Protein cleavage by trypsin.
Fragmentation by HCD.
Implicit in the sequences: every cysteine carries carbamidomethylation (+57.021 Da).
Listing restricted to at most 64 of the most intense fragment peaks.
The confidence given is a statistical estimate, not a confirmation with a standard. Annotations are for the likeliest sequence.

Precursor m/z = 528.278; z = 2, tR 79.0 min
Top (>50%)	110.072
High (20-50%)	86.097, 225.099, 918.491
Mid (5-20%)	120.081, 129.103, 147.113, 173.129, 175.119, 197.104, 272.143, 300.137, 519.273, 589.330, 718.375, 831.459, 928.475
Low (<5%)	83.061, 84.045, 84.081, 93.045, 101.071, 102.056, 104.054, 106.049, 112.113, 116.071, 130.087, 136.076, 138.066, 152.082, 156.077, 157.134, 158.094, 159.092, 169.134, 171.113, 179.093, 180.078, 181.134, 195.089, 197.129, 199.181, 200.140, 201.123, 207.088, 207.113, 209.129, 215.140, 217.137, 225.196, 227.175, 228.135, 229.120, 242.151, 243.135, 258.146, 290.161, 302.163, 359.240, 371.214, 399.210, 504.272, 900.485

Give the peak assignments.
{"84.045": "imm. E-H2O", "86.097": "imm. L/I", "102.056": "imm. E", "110.072": "imm. H", "158.094": "y1-NH3", "173.129": "internal SL-CO", "175.119": "y1", "197.104": "a2", "201.123": "internal SL", "207.088": "b2-H2O", "215.140": "internal LE-CO", "225.099": "b2", "243.135": "internal LE", "359.240": "y3", "519.273": "prec-H2O(2+)", "589.330": "y5", "718.375": "y6", "831.459": "y7", "900.485": "y8-H2O", "918.491": "y8"}

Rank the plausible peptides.
HSLETELAR
Confidence: confident

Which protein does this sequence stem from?
Transcobalamin 1 (TCN1, A0A0B4UD87, Leucoraja erinaceus), residues 69 to 77.

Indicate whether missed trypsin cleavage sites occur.
The peptide contains none.

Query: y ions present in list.
y1, y3, y5, y6, y7 and y8.

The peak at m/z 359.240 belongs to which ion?
Peak at m/z 359.240, assigned y3: the last 3 residues (LAR), charge 1+.